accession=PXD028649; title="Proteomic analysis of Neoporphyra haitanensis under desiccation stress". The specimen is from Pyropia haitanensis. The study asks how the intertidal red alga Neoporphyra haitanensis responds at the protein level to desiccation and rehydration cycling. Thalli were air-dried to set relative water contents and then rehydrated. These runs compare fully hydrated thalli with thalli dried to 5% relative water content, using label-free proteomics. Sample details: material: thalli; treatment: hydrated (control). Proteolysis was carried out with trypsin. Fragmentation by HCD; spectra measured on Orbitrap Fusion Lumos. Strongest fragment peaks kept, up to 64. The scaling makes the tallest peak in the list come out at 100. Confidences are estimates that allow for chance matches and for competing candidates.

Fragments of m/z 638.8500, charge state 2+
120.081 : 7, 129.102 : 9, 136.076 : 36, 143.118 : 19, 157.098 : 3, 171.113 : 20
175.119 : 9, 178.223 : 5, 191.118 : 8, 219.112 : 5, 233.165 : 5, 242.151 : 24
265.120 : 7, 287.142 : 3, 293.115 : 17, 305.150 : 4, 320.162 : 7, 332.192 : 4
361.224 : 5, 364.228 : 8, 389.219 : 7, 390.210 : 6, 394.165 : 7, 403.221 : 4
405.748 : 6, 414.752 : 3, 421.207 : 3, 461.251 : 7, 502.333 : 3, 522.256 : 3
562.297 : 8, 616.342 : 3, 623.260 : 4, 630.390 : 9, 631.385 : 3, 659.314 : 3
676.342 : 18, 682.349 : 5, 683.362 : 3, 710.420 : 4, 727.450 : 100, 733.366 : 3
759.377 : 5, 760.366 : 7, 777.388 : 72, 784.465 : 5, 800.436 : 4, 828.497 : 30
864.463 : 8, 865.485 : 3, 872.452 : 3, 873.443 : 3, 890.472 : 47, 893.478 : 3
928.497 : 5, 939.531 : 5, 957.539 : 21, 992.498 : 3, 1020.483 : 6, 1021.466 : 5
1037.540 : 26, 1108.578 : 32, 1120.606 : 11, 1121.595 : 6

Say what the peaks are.
175.119 y1+ +R, 502.333 y4+ +TIL, 630.390 y6+ +GA, 727.450 y7+ +P, 364.228 y7++, 828.497 y8+ +T, 414.752 y8++, 957.539 y9+ +E, 1120.606 y10+ +Y, 157.098 b2+ +GV, 320.162 b3+ +Y, 710.420 y7-NH3+, 405.748 y8-H2O++, 939.531 y9-H2O+, 129.102 a2+, 394.165 int(YET), 136.076 imm. Y

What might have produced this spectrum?
GVYETPGATILR, 99%